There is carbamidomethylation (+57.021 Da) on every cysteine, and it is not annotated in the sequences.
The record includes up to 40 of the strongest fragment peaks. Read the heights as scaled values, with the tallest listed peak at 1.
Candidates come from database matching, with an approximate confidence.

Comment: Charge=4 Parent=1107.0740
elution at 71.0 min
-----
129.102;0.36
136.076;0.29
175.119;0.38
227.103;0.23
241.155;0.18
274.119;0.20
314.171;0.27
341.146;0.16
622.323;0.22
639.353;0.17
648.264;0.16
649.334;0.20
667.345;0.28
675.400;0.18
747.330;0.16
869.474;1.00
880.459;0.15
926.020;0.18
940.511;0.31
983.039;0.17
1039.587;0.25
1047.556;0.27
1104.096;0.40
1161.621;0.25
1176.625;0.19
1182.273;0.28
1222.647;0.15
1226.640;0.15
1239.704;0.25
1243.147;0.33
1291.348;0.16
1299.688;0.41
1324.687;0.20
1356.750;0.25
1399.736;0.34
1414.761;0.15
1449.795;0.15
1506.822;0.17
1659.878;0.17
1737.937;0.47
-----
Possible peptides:
* VYGSFLVNPESGYNVSLLYDLENLPASKDSIVHQAGMLKR picked at isotope +1 (0.90)
Elemental formula: C199H311N51O61S
Calculated mass: 4423.2522 Da
Explained intensity: 74%
Peak labels:
-----
129.102;0.36 <unassigned>
136.076;0.29 <imm. Y>
175.119;0.38 <y1>
227.103;0.23 <int. PE>
241.155;0.18 <unassigned>
274.119;0.20 <unassigned>
314.171;0.27 <y8+++>
341.146;0.16 <int. NPE>
622.323;0.22 <unassigned>
639.353;0.17 <a6>
648.264;0.16 <int. PESGYN>
649.334;0.20 <b6-H2O>
667.345;0.28 <b6>
675.400;0.18 <y6>
747.330;0.16 <unassigned>
869.474;1.00 <y16++>
880.459;0.15 <b8>
926.020;0.18 <y17++>
940.511;0.31 <y8>
983.039;0.17 <y18++>
1039.587;0.25 <y9>
1047.556;0.27 <y19++>
1104.096;0.40 <y20++>
1161.621;0.25 <y21++>
1176.625;0.19 <unassigned>
1182.273;0.28 <y32+++>
1222.647;0.15 <unassigned>
1226.640;0.15 <unassigned>
1239.704;0.25 <y11>
1243.147;0.33 <y22++>
1291.348;0.16 <unassigned>
1299.688;0.41 <y23++>
1324.687;0.20 <unassigned>
1356.750;0.25 <unassigned>
1399.736;0.34 <y25++>
1414.761;0.15 <unassigned>
1449.795;0.15 <unassigned>
1506.822;0.17 <unassigned>
1659.878;0.17 <y30++>
1737.937;0.47 <y16>
-----

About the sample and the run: Taxon: Homo sapiens. Conditions of this sample: clinical group: histologically normal; time: fetal; material: ovary; extract: basic reversed-phase peptide fractionation; method: basic reversed-phase fractionation, LTQ Orbitrap Elite; fraction: 02. Digestion was done with trypsin. MS2 fragmentation method: HCD.